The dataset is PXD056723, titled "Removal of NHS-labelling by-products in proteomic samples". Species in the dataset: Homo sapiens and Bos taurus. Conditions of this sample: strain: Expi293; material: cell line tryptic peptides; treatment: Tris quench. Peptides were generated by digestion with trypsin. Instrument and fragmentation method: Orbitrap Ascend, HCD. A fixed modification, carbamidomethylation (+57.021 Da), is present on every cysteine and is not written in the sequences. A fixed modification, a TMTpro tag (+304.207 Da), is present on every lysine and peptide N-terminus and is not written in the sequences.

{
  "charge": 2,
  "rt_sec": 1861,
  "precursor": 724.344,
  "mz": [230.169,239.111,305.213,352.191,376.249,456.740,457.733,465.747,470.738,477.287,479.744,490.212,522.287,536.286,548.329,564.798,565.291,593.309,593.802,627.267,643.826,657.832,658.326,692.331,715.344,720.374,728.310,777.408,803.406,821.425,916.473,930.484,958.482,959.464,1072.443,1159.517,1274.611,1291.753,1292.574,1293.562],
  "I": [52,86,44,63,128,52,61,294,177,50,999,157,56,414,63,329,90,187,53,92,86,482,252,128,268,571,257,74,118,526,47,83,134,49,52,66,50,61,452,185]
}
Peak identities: 490.212 is y5; 627.267 is y6 +H; 728.310 is y7 +T; 1072.443 is y11; 376.249 is b1 +A; 477.287 is b2 +T; 548.329 is b3 +A; 720.374 is b5 +GD; 821.425 is b6 +T; 958.482 is b7 +H; 479.744 is b7++; 536.286 is b8++ +L; 564.798 is b9++ +G; 593.309 is b10++ +G; 657.832 is b11++ +E; 803.406 is b6-H2O; 470.738 is b7-H2O++; 930.484 is a7; 715.344 is parent-H2O++; 239.111 is TH internal; 305.213 is cleaved tag
Candidates:
#1 ATAGDTHLGGED | high, 99%
Mods: only the fixed ones; Formula: C53[13C]7H95N15[15N]2O24; Bond coverage: 10 of 11; Neutral mass: 1446.673 Da; Order taken from the database: G4-D5